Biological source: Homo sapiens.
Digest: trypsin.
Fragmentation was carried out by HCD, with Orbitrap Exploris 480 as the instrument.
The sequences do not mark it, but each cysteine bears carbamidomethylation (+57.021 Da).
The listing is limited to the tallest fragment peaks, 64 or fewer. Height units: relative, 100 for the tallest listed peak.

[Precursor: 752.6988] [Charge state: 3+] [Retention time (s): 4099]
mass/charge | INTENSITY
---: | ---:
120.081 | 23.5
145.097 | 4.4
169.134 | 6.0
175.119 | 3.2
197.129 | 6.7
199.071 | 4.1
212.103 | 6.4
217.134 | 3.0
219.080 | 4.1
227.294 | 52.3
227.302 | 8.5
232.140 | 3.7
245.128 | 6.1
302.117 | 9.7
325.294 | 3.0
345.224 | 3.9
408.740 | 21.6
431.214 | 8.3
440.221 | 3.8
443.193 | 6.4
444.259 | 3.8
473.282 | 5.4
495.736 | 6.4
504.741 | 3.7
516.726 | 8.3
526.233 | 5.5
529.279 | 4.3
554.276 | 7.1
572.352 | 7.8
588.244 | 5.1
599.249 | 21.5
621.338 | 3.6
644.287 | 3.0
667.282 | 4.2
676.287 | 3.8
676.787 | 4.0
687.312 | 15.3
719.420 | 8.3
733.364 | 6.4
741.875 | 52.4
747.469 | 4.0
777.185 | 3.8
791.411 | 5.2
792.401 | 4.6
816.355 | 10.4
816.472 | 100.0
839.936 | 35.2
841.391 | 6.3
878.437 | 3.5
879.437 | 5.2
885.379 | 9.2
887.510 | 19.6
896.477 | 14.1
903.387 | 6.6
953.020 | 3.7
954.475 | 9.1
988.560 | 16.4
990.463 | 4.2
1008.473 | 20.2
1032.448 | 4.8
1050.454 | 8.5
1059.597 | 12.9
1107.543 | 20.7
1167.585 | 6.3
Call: NPSAM(ox)AVESFM(ox)ATAPFVQIGR
Assignment confidence: 98%
Mods: oxidation on M5 and oxidation on M11 | Molecular formula: C98H154N26O31S2 | Error: +1.4 ppm | Share of listed intensity explained: 44% | Protein's organism: Homo sapiens
Fragment matches: y7 at 816.472, F immonium at 120.081, y7(2+) at 408.740, y8 at 887.510, y9 at 988.560, b7 at 687.312, y10 at 1059.597, b8 at 816.355, b9-18 at 885.379, b10 at 1050.454, y6 at 719.420, y5 at 572.352, b9 at 903.387, b2 at 212.103, PF internal at 245.128, y4 at 473.282, b6 at 588.244, b10-18 at 1032.448, AM(ox) internal at 219.080, y3 at 345.224, y8(2+) at 444.259, y2 at 232.140, y1 at 175.119, PF-28 internal at 217.134